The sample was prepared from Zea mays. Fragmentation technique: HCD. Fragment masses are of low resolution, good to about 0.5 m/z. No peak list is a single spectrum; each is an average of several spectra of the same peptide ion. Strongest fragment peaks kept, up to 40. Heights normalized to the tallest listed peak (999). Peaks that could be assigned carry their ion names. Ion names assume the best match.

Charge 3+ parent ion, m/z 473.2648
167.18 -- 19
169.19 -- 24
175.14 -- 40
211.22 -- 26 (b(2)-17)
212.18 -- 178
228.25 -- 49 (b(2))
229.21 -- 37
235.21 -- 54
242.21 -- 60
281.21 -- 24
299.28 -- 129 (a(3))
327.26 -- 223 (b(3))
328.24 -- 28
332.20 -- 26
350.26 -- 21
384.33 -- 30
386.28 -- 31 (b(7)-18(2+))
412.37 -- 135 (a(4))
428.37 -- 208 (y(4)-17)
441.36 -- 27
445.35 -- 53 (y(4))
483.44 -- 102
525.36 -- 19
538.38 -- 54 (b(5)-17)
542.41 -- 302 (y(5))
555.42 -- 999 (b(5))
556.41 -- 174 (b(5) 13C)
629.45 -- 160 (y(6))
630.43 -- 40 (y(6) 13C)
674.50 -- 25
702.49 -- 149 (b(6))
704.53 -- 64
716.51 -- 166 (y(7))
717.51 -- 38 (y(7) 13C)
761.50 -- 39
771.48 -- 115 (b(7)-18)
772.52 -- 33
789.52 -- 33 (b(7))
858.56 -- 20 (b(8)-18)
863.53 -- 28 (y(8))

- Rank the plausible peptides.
  RAVIDFSSPNIAK
Est. probability: 99%

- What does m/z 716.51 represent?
  The m/z 716.51 peak is y(7), meaning the last 7 residues (SSPNIAK), charge 1+.

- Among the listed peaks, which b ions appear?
  b2, b3, b5, b6 and b7.

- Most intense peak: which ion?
  The ion at m/z 555.42 is b(5), corresponding to the first 5 residues (RAVID), charge 1+.

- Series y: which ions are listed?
  y4, y5, y6, y7 and y8.